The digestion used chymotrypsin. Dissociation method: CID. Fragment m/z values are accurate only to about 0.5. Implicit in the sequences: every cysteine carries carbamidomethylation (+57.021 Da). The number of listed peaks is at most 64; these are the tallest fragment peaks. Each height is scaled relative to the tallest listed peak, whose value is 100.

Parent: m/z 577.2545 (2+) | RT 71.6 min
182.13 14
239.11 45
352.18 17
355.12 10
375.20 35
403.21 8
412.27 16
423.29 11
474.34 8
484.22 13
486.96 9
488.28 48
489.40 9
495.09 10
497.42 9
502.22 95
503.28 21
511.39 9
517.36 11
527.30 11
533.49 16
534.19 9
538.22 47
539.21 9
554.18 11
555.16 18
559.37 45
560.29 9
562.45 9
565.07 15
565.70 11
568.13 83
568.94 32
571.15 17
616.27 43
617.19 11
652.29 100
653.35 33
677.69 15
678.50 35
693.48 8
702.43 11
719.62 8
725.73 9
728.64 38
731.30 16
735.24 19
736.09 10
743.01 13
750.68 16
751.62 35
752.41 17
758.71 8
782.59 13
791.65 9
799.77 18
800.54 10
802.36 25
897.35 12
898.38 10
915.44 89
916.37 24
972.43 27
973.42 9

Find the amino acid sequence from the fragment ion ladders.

The precursor ion (m/z 577.2545, charge 2+) has a neutral mass of 1152.494 Da.

y series, read from the C-terminus, beginning at water plus a proton (19.018):
y1 182.13: +163.11 = Y
y2 239.11: +56.98 = G
y3 352.18: +113.07 = L/I
y4 423.29: +71.11 = A
y5 538.22: +114.93 = D
y6 652.29: +114.07 = N
End of the y ladder to MH+: 501.21 = a gap that this step does not resolve

b series, N-terminal residue first, counted from a proton (1.007):
b ion 403.21: +402.20 = a gap that this step does not resolve
b ion 502.22: +99.01 = V
b ion 616.27: +114.05 = N
b ion 731.30: +115.03 = D
b ion 802.36: +71.06 = A
b ion 915.44: +113.08 = L/I
b ion 972.43: +56.99 = G
Step from the final b ion to the whole peptide (MH+ - H2O): 163.06 = Y

These singly charged ions give only part of the sequence: [402.20]VNDALGY. Mass does not tell L from I, so L stands for either.

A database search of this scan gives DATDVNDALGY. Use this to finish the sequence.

DATD accounts for the 402.20 gap (calc. 402.139).
Total: 1152.493 Da calculated, 1152.494 Da from the precursor.

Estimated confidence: high
Identified fragments: 182.13 is y1, 239.11 is y2, 352.18 is y3, 375.20 is a4, 403.21 is b4, 423.29 is y4, 484.22 is b5-18, 502.22 is b5, 503.28 is b5+i, 538.22 is y5, 539.21 is y5+i, 568.13 is prec-18^2, 616.27 is b6, 617.19 is b6+i, 652.29 is y6, 653.35 is y6+i, 731.30 is b7, 802.36 is b8, 897.35 is b9-18, 915.44 is b9, 916.37 is b9+i, 972.43 is b10, 973.42 is b10+i